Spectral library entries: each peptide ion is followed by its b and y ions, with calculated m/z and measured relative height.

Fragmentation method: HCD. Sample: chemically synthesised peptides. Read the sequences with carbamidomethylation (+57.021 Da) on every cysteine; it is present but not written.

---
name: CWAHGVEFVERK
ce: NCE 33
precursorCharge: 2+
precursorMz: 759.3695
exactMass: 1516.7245
mz_values: [147.113, 303.214, 347.117, 418.154, 432.257, 531.325, 550.796, 555.213, 586.315, 612.235, 678.393, 679.354, 686.317, 711.303, 807.436, 906.504, 963.526, 987.414, 1086.483, 1100.585, 1171.622]
intensity_values: [50, 130, 350, 390, 70, 40, 440, 170, 190, 130, 160, 120, 120, 110, 220, 180, 999, 50, 40, 440, 360]
label: ["y1", "y2", "b2", "b3", "y3", "y4", "y9^2+", "b4", "y10^2+", "b5", "y5", "y11^2+", "b11^2+", "b6", "y6", "y7", "y8", "b8", "b9", "y9", "y10"]

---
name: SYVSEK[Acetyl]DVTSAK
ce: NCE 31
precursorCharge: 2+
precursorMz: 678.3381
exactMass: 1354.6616
mz_values: [147.113, 218.150, 251.103, 305.182, 350.171, 395.719, 406.230, 437.203, 460.240, 503.756, 505.298, 553.290, 620.325, 790.430, 919.473, 1006.505, 1105.573]
intensity_values: [50, 40, 949, 120, 100, 30, 220, 30, 30, 90, 130, 60, 200, 270, 210, 999, 320]
label: ["y1", "y2", "b2", "y3", "b3", "y7^2+", "y4", "b4", "y8^2+", "y9^2+", "y5", "y10^2+", "y6", "y7", "y8", "y9", "y10"]

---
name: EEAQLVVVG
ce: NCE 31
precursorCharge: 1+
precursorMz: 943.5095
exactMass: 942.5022
mz_values: [175.108, 259.092, 274.176, 330.130, 458.188, 571.272, 670.341, 769.409, 868.477]
intensity_values: [30, 330, 30, 360, 649, 999, 909, 330, 40]
label: ["y2", "b2", "y3", "b3", "b4", "b5", "b6", "b7", "b8"]

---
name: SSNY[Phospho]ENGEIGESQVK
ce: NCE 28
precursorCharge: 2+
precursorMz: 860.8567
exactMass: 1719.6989
mz_values: [147.113, 175.071, 246.181, 289.114, 374.240, 461.272, 532.144, 590.314, 647.336, 661.187, 760.420, 773.825, 775.229, 832.251, 889.463, 946.484, 961.294, 1060.527, 1074.378, 1189.570, 1260.442, 1432.599]
intensity_values: [120, 20, 110, 60, 30, 340, 380, 100, 999, 160, 629, 70, 80, 30, 120, 500, 90, 589, 70, 400, 20, 140]
label: ["y1", "b2", "y2", "b3", "y3", "y4", "b4", "y5", "y6", "b5", "y7", "y13^2+", "b6", "b7", "y8", "y9", "b8", "y10", "b9", "y11", "b11", "y12"]

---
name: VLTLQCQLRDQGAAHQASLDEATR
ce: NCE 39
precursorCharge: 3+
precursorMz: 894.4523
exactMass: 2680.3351
mz_values: [175.119, 213.160, 276.167, 314.207, 347.204, 476.246, 564.276, 591.273, 704.357, 791.389, 862.427, 863.417, 910.465, 919.959, 990.485, 1064.003, 1127.544, 1128.033, 1184.575, 1198.581, 1227.651, 1235.099, 1326.640, 1454.698, 1483.769, 1554.806]
intensity_values: [490, 629, 70, 300, 330, 999, 100, 160, 120, 360, 639, 280, 40, 60, 430, 60, 180, 110, 80, 90, 120, 100, 100, 60, 70, 120]
label: ["y1", "b2", "y2", "b3", "y3", "y4", "y10^2+", "y5", "y6", "y7", "y8", "y16^2+", "b16^2+", "y17^2+", "y9", "y19^2+", "y10", "y20^2+", "y21^2+", "y11", "b10", "y22^2+", "y13", "y14", "b13", "b14"]

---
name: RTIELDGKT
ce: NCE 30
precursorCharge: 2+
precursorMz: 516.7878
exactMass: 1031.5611
mz_values: [120.066, 248.160, 305.182, 371.240, 420.209, 457.259, 500.283, 533.293, 613.367, 728.394, 785.415, 913.510]
intensity_values: [150, 100, 270, 120, 40, 60, 310, 30, 300, 999, 739, 110]
label: ["y1", "y2", "y3", "b3", "y4", "b8^2+", "b4", "y5", "b5", "b6", "b7", "b8"]

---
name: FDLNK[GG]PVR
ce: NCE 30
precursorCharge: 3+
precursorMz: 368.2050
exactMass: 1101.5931
mz_values: [175.119, 186.124, 263.103, 274.187, 307.193, 364.214, 371.240, 376.187, 420.756, 490.230, 613.378, 727.421]
intensity_values: [340, 80, 170, 90, 50, 20, 999, 40, 10, 30, 130, 130]
label: ["y1", "y3^2+", "b2", "y2", "y4^2+", "y5^2+", "y3", "b3", "y6^2+", "b4", "y4", "y5"]

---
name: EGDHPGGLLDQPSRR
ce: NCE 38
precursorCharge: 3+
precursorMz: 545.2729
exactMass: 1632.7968
mz_values: [175.119, 258.156, 322.185, 439.157, 492.783, 515.305, 521.294, 549.804, 598.331, 643.363, 650.253, 666.860, 758.390, 763.337, 871.474, 991.448]
intensity_values: [260, 50, 330, 90, 10, 80, 50, 210, 999, 150, 20, 30, 40, 50, 10, 20]
label: ["y1", "y4^2+", "y5^2+", "b4", "y8^2+", "y4", "y9^2+", "y10^2+", "y11^2+", "y5", "b7", "y12^2+", "y6", "b8", "y7", "b10"]

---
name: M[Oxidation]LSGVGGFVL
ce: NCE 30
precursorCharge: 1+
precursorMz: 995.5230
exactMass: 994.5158
mz_values: [231.170, 261.127, 348.159, 378.239, 405.180, 492.282, 504.249, 561.270, 618.292, 735.404, 765.360, 864.428]
intensity_values: [160, 999, 370, 50, 589, 70, 559, 160, 220, 110, 430, 200]
label: ["y2", "b2", "b3", "y3", "b4", "y5", "b5", "b6", "b7", "y8", "b8", "b9"]

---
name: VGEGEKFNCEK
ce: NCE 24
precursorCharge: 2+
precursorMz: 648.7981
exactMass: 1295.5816
mz_values: [147.113, 157.097, 276.155, 286.140, 436.186, 472.204, 506.232, 550.229, 570.753, 599.264, 600.299, 697.297, 747.367, 825.392, 861.410, 954.435, 1011.456, 1021.441, 1150.483, 1197.521]
intensity_values: [240, 120, 150, 150, 70, 130, 430, 210, 460, 999, 80, 270, 80, 300, 90, 100, 290, 110, 260, 100]
label: ["y1", "b2", "y2", "b3", "y3", "b5", "y8^2+", "y4", "y9^2+", "y10^2+", "b6", "y5", "b7", "y6", "b8", "y7", "y8", "b9", "b10", "y10"]